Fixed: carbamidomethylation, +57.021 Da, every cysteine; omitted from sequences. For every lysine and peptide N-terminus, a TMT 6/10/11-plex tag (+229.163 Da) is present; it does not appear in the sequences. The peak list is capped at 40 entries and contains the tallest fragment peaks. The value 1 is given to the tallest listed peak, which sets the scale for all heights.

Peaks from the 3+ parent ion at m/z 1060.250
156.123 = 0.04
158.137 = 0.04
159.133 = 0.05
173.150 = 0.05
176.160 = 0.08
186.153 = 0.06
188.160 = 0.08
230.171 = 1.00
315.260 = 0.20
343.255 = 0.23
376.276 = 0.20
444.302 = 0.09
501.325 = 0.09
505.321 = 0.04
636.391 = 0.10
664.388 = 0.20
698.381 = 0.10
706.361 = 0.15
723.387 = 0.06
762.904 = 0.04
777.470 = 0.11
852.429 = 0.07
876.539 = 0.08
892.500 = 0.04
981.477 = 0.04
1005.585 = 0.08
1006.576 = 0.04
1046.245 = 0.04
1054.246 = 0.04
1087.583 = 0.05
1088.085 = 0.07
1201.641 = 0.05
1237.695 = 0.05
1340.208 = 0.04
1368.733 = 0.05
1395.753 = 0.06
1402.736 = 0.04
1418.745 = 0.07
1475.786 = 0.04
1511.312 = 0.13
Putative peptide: ITGYIVEYKEEGKEEW[+31.9898]EK
Match probability: 90%
Other candidates: none close
Modifications: dioxidation on W16; Matched intensity: 80%; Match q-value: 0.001; From protein: Titin (Ttn, A2ASS6); Taxon: Mus musculus; Measured neutral mass: 3177.728 Da; Order not fixed by the main ion series: Y8-E10, G12-K13
Fragment matches: {"230.171": "tag ion", "315.260": "a1+", "343.255": "b1+", "376.276": "y1+", "444.302": "b2+", "501.325": "b3+", "505.321": "y2+", "636.391": "a4+", "664.388": "b4+", "698.381": "y7++", "706.361": "y3-NH3+", "723.387": "y3+", "762.904": "y8++", "777.470": "b5+", "852.429": "y4+", "876.539": "b6+", "892.500": "b11++", "981.477": "y5+", "1005.585": "b7+", "1054.246": "precursor-H2O+++", "1087.583": "y11++", "1088.085": "y11++ iso1", "1201.641": "y13++", "1395.753": "y7+", "1418.745": "y17++"}

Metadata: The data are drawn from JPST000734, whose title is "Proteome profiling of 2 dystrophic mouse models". Sample species: Mus musculus. Experimental condition: strain: C57BL/6 background; material: tibialis anterior muscle; health: mixed: healthy and Duchenne muscular dystrophy models; time: 80 weeks of age; multiplexed genotypes: wild type, mdx, mdx52 (3 mice each); fraction: IEF fraction 58. Digestion of the proteins employed trypsin. Recorded with HCD fragmentation (instrument: Q Exactive).